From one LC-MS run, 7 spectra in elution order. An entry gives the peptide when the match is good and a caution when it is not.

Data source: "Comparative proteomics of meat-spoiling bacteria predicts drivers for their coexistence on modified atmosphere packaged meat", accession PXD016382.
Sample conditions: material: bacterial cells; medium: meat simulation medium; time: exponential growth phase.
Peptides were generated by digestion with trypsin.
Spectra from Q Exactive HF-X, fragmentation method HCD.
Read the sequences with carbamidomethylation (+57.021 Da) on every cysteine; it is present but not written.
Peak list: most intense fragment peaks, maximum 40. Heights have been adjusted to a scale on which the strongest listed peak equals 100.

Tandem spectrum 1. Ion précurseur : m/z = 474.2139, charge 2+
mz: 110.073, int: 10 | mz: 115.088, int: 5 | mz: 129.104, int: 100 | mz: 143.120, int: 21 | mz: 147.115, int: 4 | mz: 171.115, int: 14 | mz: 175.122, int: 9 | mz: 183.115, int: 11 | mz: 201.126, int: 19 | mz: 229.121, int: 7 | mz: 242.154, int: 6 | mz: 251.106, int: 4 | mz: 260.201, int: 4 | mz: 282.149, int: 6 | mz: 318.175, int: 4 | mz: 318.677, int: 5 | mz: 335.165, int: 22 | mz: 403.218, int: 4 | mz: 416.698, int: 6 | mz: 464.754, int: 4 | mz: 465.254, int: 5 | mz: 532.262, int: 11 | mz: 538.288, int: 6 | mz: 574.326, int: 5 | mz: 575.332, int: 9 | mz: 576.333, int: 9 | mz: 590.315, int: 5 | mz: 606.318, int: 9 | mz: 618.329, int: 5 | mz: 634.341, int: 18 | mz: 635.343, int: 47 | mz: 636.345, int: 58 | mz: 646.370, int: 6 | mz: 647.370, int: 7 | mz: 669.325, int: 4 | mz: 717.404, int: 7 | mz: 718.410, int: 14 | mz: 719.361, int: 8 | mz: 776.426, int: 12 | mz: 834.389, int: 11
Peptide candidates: {"N[Deamidated]YHEMPR": 0.90}
Modifications: deamidation on N1
Molecular formula: C40H58N12O13S
Error: +17.4 ppm
Organism: Brochothrix thermosphacta
Order not fixed by the main ion series: M5-P6
Peak annotations:
mz: 110.073, int: 10 (H immonium) | mz: 115.088, int: 5 (?) | mz: 129.104, int: 100 (?) | mz: 143.120, int: 21 (?) | mz: 147.115, int: 4 (?) | mz: 171.115, int: 14 (?) | mz: 175.122, int: 9 (y1) | mz: 183.115, int: 11 (?) | mz: 201.126, int: 19 (?) | mz: 229.121, int: 7 (?) | mz: 242.154, int: 6 (?) | mz: 251.106, int: 4 (a2) | mz: 260.201, int: 4 (?) | mz: 282.149, int: 6 (?) | mz: 318.175, int: 4 (?) | mz: 318.677, int: 5 (?) | mz: 335.165, int: 22 (y5 2+) | mz: 403.218, int: 4 (y3) | mz: 416.698, int: 6 (y6 2+) | mz: 464.754, int: 4 (?) | mz: 465.254, int: 5 (?) | mz: 532.262, int: 11 (y4) | mz: 538.288, int: 6 (?) | mz: 574.326, int: 5 (?) | mz: 575.332, int: 9 (?) | mz: 576.333, int: 9 (?) | mz: 590.315, int: 5 (?) | mz: 606.318, int: 9 (?) | mz: 618.329, int: 5 (?) | mz: 634.341, int: 18 (?) | mz: 635.343, int: 47 (?) | mz: 636.345, int: 58 (?) | mz: 646.370, int: 6 (?) | mz: 647.370, int: 7 (?) | mz: 669.325, int: 4 (y5) | mz: 717.404, int: 7 (?) | mz: 718.410, int: 14 (?) | mz: 719.361, int: 8 (?) | mz: 776.426, int: 12 (?) | mz: 834.389, int: 11 (?)

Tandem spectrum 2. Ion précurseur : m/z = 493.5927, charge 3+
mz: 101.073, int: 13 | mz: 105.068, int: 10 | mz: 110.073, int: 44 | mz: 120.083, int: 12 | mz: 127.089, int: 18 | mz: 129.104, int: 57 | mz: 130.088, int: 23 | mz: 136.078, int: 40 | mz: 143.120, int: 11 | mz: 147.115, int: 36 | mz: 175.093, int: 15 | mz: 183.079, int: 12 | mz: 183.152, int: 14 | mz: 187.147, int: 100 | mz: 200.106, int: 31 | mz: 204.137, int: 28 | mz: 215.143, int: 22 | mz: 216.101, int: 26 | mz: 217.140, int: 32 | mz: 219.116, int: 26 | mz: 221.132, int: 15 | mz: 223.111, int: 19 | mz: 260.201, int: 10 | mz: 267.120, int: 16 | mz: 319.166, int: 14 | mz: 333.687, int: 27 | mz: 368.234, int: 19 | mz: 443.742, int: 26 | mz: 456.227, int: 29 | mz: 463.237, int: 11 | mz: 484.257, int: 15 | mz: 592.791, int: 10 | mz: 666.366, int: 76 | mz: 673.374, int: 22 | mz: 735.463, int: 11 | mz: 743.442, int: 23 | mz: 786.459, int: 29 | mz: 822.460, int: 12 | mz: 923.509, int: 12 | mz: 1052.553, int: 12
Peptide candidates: {"AMEVVESDKETIK": 0.35}
Peak annotations:
mz: 101.073, int: 13 (?) | mz: 105.068, int: 10 (?) | mz: 110.073, int: 44 (?) | mz: 120.083, int: 12 (?) | mz: 127.089, int: 18 (?) | mz: 129.104, int: 57 (?) | mz: 130.088, int: 23 (y1-NH3) | mz: 136.078, int: 40 (?) | mz: 143.120, int: 11 (?) | mz: 147.115, int: 36 (y1) | mz: 175.093, int: 15 (a2) | mz: 183.079, int: 12 (?) | mz: 183.152, int: 14 (?) | mz: 187.147, int: 100 (?) | mz: 200.106, int: 31 (?) | mz: 204.137, int: 28 (?) | mz: 215.143, int: 22 (?) | mz: 216.101, int: 26 (?) | mz: 217.140, int: 32 (?) | mz: 219.116, int: 26 (?) | mz: 221.132, int: 15 (?) | mz: 223.111, int: 19 (?) | mz: 260.201, int: 10 (y2) | mz: 267.120, int: 16 (?) | mz: 319.166, int: 14 (?) | mz: 333.687, int: 27 (?) | mz: 368.234, int: 19 (?) | mz: 443.742, int: 26 (?) | mz: 456.227, int: 29 (?) | mz: 463.237, int: 11 (?) | mz: 484.257, int: 15 (?) | mz: 592.791, int: 10 (?) | mz: 666.366, int: 76 (?) | mz: 673.374, int: 22 (?) | mz: 735.463, int: 11 (?) | mz: 743.442, int: 23 (?) | mz: 786.459, int: 29 (?) | mz: 822.460, int: 12 (?) | mz: 923.509, int: 12 (?) | mz: 1052.553, int: 12 (?)

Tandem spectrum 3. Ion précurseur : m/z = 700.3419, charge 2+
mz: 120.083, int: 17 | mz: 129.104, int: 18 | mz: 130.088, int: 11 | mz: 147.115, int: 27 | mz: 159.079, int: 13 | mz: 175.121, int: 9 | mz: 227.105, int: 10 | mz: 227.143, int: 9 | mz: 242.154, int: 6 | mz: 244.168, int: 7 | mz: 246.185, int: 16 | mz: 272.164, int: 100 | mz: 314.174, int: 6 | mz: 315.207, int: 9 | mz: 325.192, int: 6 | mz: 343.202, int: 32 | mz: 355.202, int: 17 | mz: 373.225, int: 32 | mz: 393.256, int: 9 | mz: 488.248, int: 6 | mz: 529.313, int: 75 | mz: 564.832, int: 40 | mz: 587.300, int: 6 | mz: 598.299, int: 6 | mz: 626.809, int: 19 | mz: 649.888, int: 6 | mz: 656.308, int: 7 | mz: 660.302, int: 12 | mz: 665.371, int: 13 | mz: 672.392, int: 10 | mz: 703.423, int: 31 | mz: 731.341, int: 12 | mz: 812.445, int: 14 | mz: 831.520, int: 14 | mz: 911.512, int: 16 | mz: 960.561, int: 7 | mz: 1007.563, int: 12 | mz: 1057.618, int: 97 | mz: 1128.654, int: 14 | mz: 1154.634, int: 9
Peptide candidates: {"FGPH[Oxidation]TLAGDDPTR": 0.60, "FGP[Oxidation]HTLAGDDPTR": 0.15}
Peak annotations for the leading candidate:
mz: 120.083, int: 17 (F immonium) | mz: 129.104, int: 18 (?) | mz: 130.088, int: 11 (?) | mz: 147.115, int: 27 (?) | mz: 159.079, int: 13 (?) | mz: 175.121, int: 9 (y1) | mz: 227.105, int: 10 (?) | mz: 227.143, int: 9 (?) | mz: 242.154, int: 6 (?) | mz: 244.168, int: 7 (?) | mz: 246.185, int: 16 (?) | mz: 272.164, int: 100 (?) | mz: 314.174, int: 6 (?) | mz: 315.207, int: 9 (?) | mz: 325.192, int: 6 (?) | mz: 343.202, int: 32 (?) | mz: 355.202, int: 17 (?) | mz: 373.225, int: 32 (y3) | mz: 393.256, int: 9 (?) | mz: 488.248, int: 6 (y4) | mz: 529.313, int: 75 (?) | mz: 564.832, int: 40 (?) | mz: 587.300, int: 6 (?) | mz: 598.299, int: 6 (y11 2+) | mz: 626.809, int: 19 (y12 2+) | mz: 649.888, int: 6 (?) | mz: 656.308, int: 7 (?) | mz: 660.302, int: 12 (y6) | mz: 665.371, int: 13 (?) | mz: 672.392, int: 10 (?) | mz: 703.423, int: 31 (?) | mz: 731.341, int: 12 (y7) | mz: 812.445, int: 14 (?) | mz: 831.520, int: 14 (?) | mz: 911.512, int: 16 (?) | mz: 960.561, int: 7 (?) | mz: 1007.563, int: 12 (?) | mz: 1057.618, int: 97 (?) | mz: 1128.654, int: 14 (?) | mz: 1154.634, int: 9 (?)

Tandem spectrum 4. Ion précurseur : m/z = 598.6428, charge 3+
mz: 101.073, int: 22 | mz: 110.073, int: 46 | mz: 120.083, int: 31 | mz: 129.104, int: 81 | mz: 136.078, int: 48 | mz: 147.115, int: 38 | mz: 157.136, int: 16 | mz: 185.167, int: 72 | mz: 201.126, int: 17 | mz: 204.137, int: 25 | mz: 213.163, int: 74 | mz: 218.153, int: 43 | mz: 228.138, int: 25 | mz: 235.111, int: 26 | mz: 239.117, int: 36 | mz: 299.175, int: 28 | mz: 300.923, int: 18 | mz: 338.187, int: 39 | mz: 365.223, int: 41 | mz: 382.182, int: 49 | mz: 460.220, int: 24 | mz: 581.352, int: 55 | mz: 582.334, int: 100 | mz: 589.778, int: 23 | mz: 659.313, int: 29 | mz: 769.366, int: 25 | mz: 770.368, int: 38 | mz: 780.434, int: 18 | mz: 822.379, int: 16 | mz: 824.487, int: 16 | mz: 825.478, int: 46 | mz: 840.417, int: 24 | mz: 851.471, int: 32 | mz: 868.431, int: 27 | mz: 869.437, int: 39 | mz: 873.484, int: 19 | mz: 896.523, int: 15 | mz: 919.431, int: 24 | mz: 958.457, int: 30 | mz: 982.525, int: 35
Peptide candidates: {"INEYADHVAGIYGATAK with an M+1 precursor": 0.90}
Modifications: none
Molecular formula: C80H121N21O26
Order not fixed by the main ion series: E3-V8, G10-T15
Peak annotations:
mz: 101.073, int: 22 (?) | mz: 110.073, int: 46 (H immonium) | mz: 120.083, int: 31 (?) | mz: 129.104, int: 81 (y1-H2O) | mz: 136.078, int: 48 (Y immonium) | mz: 147.115, int: 38 (y1) | mz: 157.136, int: 16 (?) | mz: 185.167, int: 72 (?) | mz: 201.126, int: 17 (y2-NH3) | mz: 204.137, int: 25 (?) | mz: 213.163, int: 74 (?) | mz: 218.153, int: 43 (y2) | mz: 228.138, int: 25 (b2) | mz: 235.111, int: 26 (?) | mz: 239.117, int: 36 (?) | mz: 299.175, int: 28 (?) | mz: 300.923, int: 18 (?) | mz: 338.187, int: 39 (?) | mz: 365.223, int: 41 (?) | mz: 382.182, int: 49 (?) | mz: 460.220, int: 24 (?) | mz: 581.352, int: 55 (?) | mz: 582.334, int: 100 (?) | mz: 589.778, int: 23 (?) | mz: 659.313, int: 29 (?) | mz: 769.366, int: 25 (?) | mz: 770.368, int: 38 (?) | mz: 780.434, int: 18 (y8) | mz: 822.379, int: 16 (?) | mz: 824.487, int: 16 (?) | mz: 825.478, int: 46 (?) | mz: 840.417, int: 24 (y16 2+) | mz: 851.471, int: 32 (y9) | mz: 868.431, int: 27 (?) | mz: 869.437, int: 39 (?) | mz: 873.484, int: 19 (?) | mz: 896.523, int: 15 (?) | mz: 919.431, int: 24 (?) | mz: 958.457, int: 30 (?) | mz: 982.525, int: 35 (?)

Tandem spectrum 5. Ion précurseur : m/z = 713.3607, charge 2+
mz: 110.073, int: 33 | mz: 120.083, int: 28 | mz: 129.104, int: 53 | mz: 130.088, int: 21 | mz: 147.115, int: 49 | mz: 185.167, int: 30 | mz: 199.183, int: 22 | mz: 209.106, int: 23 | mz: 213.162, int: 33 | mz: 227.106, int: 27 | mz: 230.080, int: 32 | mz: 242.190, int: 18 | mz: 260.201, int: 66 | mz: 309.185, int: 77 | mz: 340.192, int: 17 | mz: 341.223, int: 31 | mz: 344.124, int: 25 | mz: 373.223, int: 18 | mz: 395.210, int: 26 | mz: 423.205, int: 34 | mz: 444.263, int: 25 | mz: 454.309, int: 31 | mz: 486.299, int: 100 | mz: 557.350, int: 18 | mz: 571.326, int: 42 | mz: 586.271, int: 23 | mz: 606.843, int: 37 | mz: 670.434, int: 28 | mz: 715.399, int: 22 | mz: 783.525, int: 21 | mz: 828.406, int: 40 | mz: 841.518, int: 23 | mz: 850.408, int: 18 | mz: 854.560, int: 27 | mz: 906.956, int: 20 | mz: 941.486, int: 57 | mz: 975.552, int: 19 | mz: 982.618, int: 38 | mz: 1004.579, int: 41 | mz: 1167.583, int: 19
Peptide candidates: not identified

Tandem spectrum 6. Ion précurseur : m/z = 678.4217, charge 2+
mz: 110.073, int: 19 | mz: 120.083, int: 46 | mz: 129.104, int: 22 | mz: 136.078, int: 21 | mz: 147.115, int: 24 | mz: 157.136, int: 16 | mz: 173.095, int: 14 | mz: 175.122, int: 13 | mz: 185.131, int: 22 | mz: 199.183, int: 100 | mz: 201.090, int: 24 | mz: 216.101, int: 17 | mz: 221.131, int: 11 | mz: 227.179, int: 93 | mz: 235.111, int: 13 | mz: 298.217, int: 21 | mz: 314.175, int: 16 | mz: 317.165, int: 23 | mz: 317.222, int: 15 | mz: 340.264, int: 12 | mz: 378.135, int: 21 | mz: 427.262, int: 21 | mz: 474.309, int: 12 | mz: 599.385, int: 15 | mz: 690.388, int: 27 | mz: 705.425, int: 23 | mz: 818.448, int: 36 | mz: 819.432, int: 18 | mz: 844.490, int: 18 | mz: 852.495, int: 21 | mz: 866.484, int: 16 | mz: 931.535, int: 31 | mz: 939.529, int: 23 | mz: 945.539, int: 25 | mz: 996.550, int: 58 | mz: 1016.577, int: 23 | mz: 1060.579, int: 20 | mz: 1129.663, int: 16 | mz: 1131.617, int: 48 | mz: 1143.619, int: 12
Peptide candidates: {"LIIATGSTPIEIK": 0.99}
Modifications: none
Molecular formula: C62H110N14O19
Error: +16.0 ppm
Organism: Brochothrix thermosphacta
Cleavage: one end was not made by the enzyme
Order not fixed by the main ion series: G6-T8, P9-I12
Peak annotations:
mz: 110.073, int: 19 (?) | mz: 120.083, int: 46 (?) | mz: 129.104, int: 22 (y1-H2O) | mz: 136.078, int: 21 (?) | mz: 147.115, int: 24 (y1) | mz: 157.136, int: 16 (?) | mz: 173.095, int: 14 (?) | mz: 175.122, int: 13 (?) | mz: 185.131, int: 22 (?) | mz: 199.183, int: 100 (a2) | mz: 201.090, int: 24 (?) | mz: 216.101, int: 17 (?) | mz: 221.131, int: 11 (?) | mz: 227.179, int: 93 (b2) | mz: 235.111, int: 13 (?) | mz: 298.217, int: 21 (int IIA) | mz: 314.175, int: 16 (?) | mz: 317.165, int: 23 (?) | mz: 317.222, int: 15 (?) | mz: 340.264, int: 12 (b3) | mz: 378.135, int: 21 (?) | mz: 427.262, int: 21 (?) | mz: 474.309, int: 12 (?) | mz: 599.385, int: 15 (y5) | mz: 690.388, int: 27 (?) | mz: 705.425, int: 23 (?) | mz: 818.448, int: 36 (?) | mz: 819.432, int: 18 (?) | mz: 844.490, int: 18 (y8) | mz: 852.495, int: 21 (?) | mz: 866.484, int: 16 (?) | mz: 931.535, int: 31 (?) | mz: 939.529, int: 23 (?) | mz: 945.539, int: 25 (y9) | mz: 996.550, int: 58 (?) | mz: 1016.577, int: 23 (y10) | mz: 1060.579, int: 20 (?) | mz: 1129.663, int: 16 (y11) | mz: 1131.617, int: 48 (?) | mz: 1143.619, int: 12 (?)

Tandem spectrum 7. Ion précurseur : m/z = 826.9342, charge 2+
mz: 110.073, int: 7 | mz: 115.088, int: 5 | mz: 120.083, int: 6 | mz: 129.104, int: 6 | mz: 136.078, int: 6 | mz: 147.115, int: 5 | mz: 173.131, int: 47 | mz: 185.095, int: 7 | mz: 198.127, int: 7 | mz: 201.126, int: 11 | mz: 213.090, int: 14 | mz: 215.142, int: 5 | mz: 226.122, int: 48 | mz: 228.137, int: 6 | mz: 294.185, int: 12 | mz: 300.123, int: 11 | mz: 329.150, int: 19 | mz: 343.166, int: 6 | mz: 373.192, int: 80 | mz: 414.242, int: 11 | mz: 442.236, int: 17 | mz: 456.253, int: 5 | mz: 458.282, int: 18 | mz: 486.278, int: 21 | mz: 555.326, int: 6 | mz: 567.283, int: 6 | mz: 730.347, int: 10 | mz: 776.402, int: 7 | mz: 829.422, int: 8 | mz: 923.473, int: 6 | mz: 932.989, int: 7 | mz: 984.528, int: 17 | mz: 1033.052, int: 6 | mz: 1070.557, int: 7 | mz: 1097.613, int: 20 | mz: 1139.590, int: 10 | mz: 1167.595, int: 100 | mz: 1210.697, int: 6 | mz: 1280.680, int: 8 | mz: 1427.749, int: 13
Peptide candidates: {"PQFIPFFGSSELQR": 0.90}
Modifications: none
Molecular formula: C78H113N19O21
Error: +10.9 ppm
Organism: Brochothrix thermosphacta
Cleavage: one end was not made by the enzyme
Order not fixed by the main ion series: P1-Q2, P5-F6, G8-R14
Peak annotations:
mz: 110.073, int: 7 (?) | mz: 115.088, int: 5 (?) | mz: 120.083, int: 6 (F immonium) | mz: 129.104, int: 6 (?) | mz: 136.078, int: 6 (?) | mz: 147.115, int: 5 (?) | mz: 173.131, int: 47 (?) | mz: 185.095, int: 7 (?) | mz: 198.127, int: 7 (a2) | mz: 201.126, int: 11 (?) | mz: 213.090, int: 14 (?) | mz: 215.142, int: 5 (?) | mz: 226.122, int: 48 (b2) | mz: 228.137, int: 6 (?) | mz: 294.185, int: 12 (?) | mz: 300.123, int: 11 (?) | mz: 329.150, int: 19 (?) | mz: 343.166, int: 6 (?) | mz: 373.192, int: 80 (b3) | mz: 414.242, int: 11 (?) | mz: 442.236, int: 17 (?) | mz: 456.253, int: 5 (?) | mz: 458.282, int: 18 (a4) | mz: 486.278, int: 21 (b4) | mz: 555.326, int: 6 (?) | mz: 567.283, int: 6 (?) | mz: 730.347, int: 10 (?) | mz: 776.402, int: 7 (y7) | mz: 829.422, int: 8 (?) | mz: 923.473, int: 6 (y8) | mz: 932.989, int: 7 (?) | mz: 984.528, int: 17 (?) | mz: 1033.052, int: 6 (?) | mz: 1070.557, int: 7 (?) | mz: 1097.613, int: 20 (?) | mz: 1139.590, int: 10 (?) | mz: 1167.595, int: 100 (y10) | mz: 1210.697, int: 6 (?) | mz: 1280.680, int: 8 (y11) | mz: 1427.749, int: 13 (y12)